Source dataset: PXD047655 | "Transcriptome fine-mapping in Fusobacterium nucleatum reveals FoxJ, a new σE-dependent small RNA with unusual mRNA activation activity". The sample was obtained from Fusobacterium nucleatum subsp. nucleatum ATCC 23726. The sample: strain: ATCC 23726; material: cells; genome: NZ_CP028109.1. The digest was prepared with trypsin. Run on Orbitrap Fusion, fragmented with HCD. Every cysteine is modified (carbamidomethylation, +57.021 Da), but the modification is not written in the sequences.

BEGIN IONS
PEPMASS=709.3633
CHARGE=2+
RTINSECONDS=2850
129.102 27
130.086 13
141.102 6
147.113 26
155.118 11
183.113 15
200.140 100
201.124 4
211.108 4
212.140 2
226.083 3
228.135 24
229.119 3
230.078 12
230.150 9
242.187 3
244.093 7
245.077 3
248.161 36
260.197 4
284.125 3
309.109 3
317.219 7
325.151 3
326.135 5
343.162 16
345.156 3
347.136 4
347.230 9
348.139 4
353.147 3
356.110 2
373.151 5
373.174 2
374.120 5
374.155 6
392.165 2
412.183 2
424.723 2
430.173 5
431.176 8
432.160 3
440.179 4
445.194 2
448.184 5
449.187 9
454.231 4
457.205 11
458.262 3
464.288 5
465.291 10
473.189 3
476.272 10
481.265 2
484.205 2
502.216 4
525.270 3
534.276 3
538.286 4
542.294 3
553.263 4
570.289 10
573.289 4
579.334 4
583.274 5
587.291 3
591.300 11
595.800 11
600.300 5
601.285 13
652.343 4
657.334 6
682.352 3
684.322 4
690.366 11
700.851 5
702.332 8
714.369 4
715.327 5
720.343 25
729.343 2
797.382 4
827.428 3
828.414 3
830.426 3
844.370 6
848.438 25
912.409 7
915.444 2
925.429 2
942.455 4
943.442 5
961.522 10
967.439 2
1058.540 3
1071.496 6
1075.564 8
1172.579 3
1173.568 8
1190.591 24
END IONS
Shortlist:
1. NIDNLKEDEVTK: almost certain
Modifications: none; Molecular formula: C59H100N16O24; Theoretical neutral mass: 1416.7096 Da; Matched intensity: 71%; Backbone bonds with an ion: 11 of 11; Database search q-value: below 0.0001; Organism: Fusobacterium nucleatum
Ion assignments: 129.102 (y1-H2O) | 130.086 (y1-NH3) | 147.113 (y1) | 183.113 (int(VT-H2O)) | 200.140 (a2) | 201.124 (int(VT)) | 211.108 (b2-NH3) | 228.135 (b2) | 229.119 (int(ID)) | 230.078 (int(DN)) | 230.150 (y2-H2O) | 242.187 (int(LK)) | 245.077 (int(ED)) | 248.161 (y2) | 325.151 (b3-H2O) | 326.135 (b3-NH3) | 343.162 (b3) | 347.230 (y3) | 356.110 (int(EDE-H2O)) | 373.174 (int(KED)) | 374.120 (int(EDE)) | 424.723 (y7(2+)) | 440.179 (b4-NH3) | 445.194 (int(DEVT)) | 457.205 (b4) | 458.262 (y4-H2O) | 473.189 (int(EDEV)) | 476.272 (y4) | 481.265 (y8(2+)) | 502.216 (int(KEDE)) | 538.286 (y9(2+)) | 542.294 (a5) | 553.263 (b5-NH3) | 570.289 (b5) | 573.289 (y5-H2O) | 587.291 (y10-NH3(2+)) | 591.300 (y5) | 595.800 (y10(2+)) | 652.343 (y11(2+)) | 700.851 (p-NH3(2+)) | 702.332 (y6-H2O) | 720.343 (y6) | 827.428 (b7) | 830.426 (y7-H2O) | 848.438 (y7) | 925.429 (b8-NH3) | 942.455 (b8) | 961.522 (y8) | 1058.540 (y9-NH3) | 1071.496 (b9) | 1075.564 (y9) | 1172.579 (y10-H2O) | 1173.568 (y10-NH3) | 1190.591 (y10)